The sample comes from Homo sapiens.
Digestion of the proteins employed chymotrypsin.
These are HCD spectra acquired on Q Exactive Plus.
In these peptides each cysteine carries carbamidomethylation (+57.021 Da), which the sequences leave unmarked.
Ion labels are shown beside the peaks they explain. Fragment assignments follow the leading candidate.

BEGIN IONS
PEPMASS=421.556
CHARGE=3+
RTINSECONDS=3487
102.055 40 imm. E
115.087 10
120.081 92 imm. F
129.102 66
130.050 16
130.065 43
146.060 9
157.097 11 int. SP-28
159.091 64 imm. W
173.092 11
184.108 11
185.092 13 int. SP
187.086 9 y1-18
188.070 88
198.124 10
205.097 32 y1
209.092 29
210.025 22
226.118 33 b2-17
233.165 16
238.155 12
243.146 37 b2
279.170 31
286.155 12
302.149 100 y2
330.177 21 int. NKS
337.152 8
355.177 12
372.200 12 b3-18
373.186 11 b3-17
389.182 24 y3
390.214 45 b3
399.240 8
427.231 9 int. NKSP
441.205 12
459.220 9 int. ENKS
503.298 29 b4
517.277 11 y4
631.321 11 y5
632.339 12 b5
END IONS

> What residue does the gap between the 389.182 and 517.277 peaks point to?
For a gap of 128.095, the match is lysine (K), with residue mass 128.095.

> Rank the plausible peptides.
NKFLENKSPW (99%)

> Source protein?
NADH dehydrogenase [ubiquinone] 1 beta subcomplex subunit 6 (NDUFB6, O95139), residues 48 to 57.

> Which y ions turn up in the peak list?
y1, y2, y3, y4 and y5.